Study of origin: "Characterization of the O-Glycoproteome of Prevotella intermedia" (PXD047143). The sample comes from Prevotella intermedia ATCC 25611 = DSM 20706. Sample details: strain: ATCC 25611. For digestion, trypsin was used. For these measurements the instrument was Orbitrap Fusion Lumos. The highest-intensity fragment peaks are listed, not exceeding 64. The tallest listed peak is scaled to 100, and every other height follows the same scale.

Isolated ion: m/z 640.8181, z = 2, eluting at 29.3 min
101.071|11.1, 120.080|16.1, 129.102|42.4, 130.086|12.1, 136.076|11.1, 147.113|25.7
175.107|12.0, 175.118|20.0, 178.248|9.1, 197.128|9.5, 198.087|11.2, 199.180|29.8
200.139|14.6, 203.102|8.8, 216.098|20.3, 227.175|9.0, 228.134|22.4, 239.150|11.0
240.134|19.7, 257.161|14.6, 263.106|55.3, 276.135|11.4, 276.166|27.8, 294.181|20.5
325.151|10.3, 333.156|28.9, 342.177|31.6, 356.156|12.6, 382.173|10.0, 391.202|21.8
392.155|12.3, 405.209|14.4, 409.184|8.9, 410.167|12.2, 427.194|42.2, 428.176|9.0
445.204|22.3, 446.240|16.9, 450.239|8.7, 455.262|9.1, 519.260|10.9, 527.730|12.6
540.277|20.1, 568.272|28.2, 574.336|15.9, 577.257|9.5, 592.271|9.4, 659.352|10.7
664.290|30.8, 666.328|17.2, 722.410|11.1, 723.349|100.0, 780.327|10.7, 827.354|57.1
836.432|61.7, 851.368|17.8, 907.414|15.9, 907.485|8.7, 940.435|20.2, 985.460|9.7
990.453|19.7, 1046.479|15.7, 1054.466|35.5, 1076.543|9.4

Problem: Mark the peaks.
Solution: y2 +PM(ox) 263.11, y3 +K 391.20, y4 +Q 519.26, y5 +F 666.33, y6 +G 723.35, y7 +I 836.43, b5 445.20, y4-CH4SO 455.26, y6-CH4SO 659.35, b4-H2O 356.16, b5-H2O 427.19, b5-NH3 428.18, b6-H2O 540.28, int GFQ 333.16, int IGFQ 446.24, imm(Q) 101.07, imm(F) 120.08

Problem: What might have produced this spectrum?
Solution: GTNTAIGFQKPM(ox) (prob. 90%); or GTNTAIGFQKP(ox)M (prob. 10%)